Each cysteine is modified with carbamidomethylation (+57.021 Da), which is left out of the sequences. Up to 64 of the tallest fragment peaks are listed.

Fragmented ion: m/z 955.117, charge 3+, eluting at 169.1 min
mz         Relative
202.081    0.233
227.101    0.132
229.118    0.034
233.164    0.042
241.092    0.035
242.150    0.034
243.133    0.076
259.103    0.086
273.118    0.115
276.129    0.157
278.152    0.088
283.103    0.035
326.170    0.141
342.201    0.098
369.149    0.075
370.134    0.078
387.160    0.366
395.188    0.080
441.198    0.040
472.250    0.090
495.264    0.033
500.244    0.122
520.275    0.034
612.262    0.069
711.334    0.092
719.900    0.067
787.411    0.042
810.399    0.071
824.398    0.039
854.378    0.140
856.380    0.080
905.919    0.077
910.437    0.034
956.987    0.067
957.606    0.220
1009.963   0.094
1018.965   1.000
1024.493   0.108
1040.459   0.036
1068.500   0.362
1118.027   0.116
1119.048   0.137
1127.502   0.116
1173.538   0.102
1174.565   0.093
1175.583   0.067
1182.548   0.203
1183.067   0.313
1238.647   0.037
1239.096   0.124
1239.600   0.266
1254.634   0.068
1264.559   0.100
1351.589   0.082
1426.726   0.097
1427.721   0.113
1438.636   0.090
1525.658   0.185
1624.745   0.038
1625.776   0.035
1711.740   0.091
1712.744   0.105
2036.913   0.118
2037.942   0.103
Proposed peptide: NSGQIEVVPEVSVSSSHSSVSSCLEMK
Confidence: 0.99
Mods: only the fixed ones
Theoretical neutral mass: 2862.3375 Da
Explained intensity: 73%
From protein: PHD finger protein 3 (PHF3, Q92576)
Protein positions: 203-229
Neutral mass: 2862.329 Da
Fragment assignments:
b2: 202.081
int. PE: 227.101
int. EV: 229.118
b3-18: 241.092
int. QI: 242.150
int. IE: 243.133
b3: 259.103
int. SGQ: 273.118
y2: 278.152
int. VPE: 326.170
int. IEV: 342.201
b4-18: 369.149
b4-17: 370.134
b4: 387.160
a5: 472.250
b5: 500.244
y4: 520.275
b6-17: 612.262
b7-17: 711.334
b8-17: 810.399
y7: 854.378
y16^2: 856.380
y17^2: 905.919
y19-18^2: 1009.963
y19^2: 1018.965
y9: 1040.459
y20^2: 1068.500
y21^2: 1118.027
y10: 1127.502
y22-18^2: 1173.538
y22^2: 1182.548
y23^2: 1239.096
b12: 1239.600
y11: 1264.559
y12: 1351.589
y13: 1438.636
y14: 1525.658
y15: 1624.745
y16: 1711.740
y16 M+1: 1712.744
y19: 2036.913

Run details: Origin (species): Homo sapiens. Sample details: strain: K562; treatment: none (nuclear proteome); extract: nuclear extract, FASP digest; method: label-free, SAX fractionation; fraction: SAX pH 8. Protease: trypsin. Fragmentation was done with HCD.